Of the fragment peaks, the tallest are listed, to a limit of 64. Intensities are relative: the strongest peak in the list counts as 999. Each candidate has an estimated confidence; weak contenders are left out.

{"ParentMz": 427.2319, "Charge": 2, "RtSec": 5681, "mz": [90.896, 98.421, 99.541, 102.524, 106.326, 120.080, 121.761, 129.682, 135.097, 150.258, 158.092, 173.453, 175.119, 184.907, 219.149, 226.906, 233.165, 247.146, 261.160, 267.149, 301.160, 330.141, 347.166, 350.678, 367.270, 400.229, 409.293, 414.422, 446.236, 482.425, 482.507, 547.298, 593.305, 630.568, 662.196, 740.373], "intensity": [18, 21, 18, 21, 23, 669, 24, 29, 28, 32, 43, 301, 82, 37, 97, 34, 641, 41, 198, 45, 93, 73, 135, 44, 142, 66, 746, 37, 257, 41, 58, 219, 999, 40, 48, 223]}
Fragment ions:
m/z 175.119: y1
m/z 347.166: y3
m/z 446.236: y4
m/z 593.305: y5
m/z 740.373: y6
m/z 261.160: b2
m/z 158.092: y1-17
m/z 330.141: y3-17
m/z 233.165: a2
m/z 219.149: internal FV-28
m/z 247.146: internal FV
m/z 120.080: imm(F)
Candidate: LFFVGS[+27.9949]R (probable)
Calculated mass: 852.4494 Da
Precursor mass error: -0.2 ppm
Explained intensity: 62%
Bond coverage: 5 of 6
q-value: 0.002
Observed mass: 852.449 Da

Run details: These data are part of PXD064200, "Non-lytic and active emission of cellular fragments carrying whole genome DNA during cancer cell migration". This sample is of Mus musculus origin. The study characterises large non-lytic cellular fragments, termed motile vesicles (MoVes), released by migrating cancer cells, and asks whether they carry genomic DNA and distinct proteins. Vesicle proteins isolated from the conditioned medium of mouse 4T1 breast cancer cells were profiled by LC-MS/MS. Only one run is deposited here, so no comparisons are supported. Proteins were cut into peptides with trypsin. MS instrument: Orbitrap Fusion.